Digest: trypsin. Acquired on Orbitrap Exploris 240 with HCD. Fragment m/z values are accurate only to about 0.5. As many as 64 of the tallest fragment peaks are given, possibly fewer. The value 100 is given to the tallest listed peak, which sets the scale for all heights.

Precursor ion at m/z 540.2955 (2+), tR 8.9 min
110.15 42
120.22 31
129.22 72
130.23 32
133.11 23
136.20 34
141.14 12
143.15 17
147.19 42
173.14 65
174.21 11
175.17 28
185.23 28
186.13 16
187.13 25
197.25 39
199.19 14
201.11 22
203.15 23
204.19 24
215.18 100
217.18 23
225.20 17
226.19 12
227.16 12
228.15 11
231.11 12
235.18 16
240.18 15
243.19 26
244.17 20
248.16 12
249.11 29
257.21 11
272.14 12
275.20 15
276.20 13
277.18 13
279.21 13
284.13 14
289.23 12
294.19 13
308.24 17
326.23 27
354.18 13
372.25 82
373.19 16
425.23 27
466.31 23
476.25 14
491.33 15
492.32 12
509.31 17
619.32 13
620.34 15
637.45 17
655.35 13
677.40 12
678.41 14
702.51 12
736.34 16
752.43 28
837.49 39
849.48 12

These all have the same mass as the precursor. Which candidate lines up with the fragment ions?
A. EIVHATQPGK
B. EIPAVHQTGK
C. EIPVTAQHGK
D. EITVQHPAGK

The answer is D, EITVQHPAGK.

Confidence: 0.99
Labelled peaks:
110.15  H immonium
129.22  y1-H2O
147.19  y1
187.13  y2-NH3
204.19  y2
215.18  a2
225.20  b2-H2O
243.19  b2
257.21  y3-H2O
275.20  y3
326.23  b3-H2O
372.25  y4
373.19  y4 isotope
425.23  b4-H2O
509.31  y5
620.34  y6-NH3
637.45  y6
736.34  y7
837.49  y8